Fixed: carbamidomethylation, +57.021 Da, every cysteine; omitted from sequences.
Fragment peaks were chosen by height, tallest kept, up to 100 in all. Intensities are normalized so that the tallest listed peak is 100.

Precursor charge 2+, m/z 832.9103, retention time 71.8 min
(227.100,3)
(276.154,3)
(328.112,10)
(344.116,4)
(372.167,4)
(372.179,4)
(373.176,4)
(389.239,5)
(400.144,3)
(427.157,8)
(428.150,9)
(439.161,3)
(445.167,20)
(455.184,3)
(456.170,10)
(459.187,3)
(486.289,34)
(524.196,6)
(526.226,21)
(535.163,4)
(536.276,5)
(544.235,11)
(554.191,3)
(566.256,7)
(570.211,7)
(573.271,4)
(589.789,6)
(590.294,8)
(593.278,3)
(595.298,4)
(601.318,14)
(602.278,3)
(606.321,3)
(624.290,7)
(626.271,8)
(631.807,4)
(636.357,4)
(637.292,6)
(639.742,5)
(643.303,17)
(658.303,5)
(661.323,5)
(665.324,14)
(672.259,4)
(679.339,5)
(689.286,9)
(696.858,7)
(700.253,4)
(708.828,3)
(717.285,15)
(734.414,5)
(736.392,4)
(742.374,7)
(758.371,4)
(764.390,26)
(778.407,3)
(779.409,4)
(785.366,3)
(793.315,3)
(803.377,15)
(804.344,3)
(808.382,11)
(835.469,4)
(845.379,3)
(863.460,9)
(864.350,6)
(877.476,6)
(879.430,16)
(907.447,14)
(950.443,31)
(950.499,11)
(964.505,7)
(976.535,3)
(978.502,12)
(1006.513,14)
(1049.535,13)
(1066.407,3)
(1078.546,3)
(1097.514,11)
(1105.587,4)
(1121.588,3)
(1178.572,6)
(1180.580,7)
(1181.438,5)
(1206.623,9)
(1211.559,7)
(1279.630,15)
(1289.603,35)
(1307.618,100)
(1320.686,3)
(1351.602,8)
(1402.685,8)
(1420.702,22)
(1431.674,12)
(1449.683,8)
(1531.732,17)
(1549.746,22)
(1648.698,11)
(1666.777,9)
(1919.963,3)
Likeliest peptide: NDNTVVVHVAEELEP
Match confidence: 0.99
Alternative assignments: none found
Molecular formula: C71H113N19O27 | Error: +0.4 ppm | Matched intensity: 43% | Bonds covered: 12 of 14 | Neutral mass: 1663.806 Da | Stretches of unproven order: N1-N3
Peak labels:
| m/z | ion |
|---|---|
| 1307.618 | b12 |
| 1289.603 | b12-18 |
| 1549.746 | b14 |
| 1420.702 | b13 |
| 526.226 | b5-18 |
| 445.167 | b4 |
| 643.303 | b6 |
| 1531.732 | b14-18 |
| 879.430 | b8 |
| 1279.630 | a12 |
| 1049.535 | b10 |
| 978.502 | b9 |
| 544.235 | b5 |
| 950.499 | a9 |
| 427.157 | b4-18 |
| 590.294 | b11^2+ isotope |
| 1402.685 | b13-18 |
| 626.271 | b6-17 |
| 742.374 | b7 |
| 1178.572 | b11 |
| 589.789 | b11^2+ |
| 372.179 | int EEL |
| 344.116 | b3 |
| 1121.588 | y10 |
| 227.100 | y2-18 |

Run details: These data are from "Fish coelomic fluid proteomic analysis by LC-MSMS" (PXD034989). Enzyme used for proteolysis: trypsin. Acquisition was done on timsTOF Pro.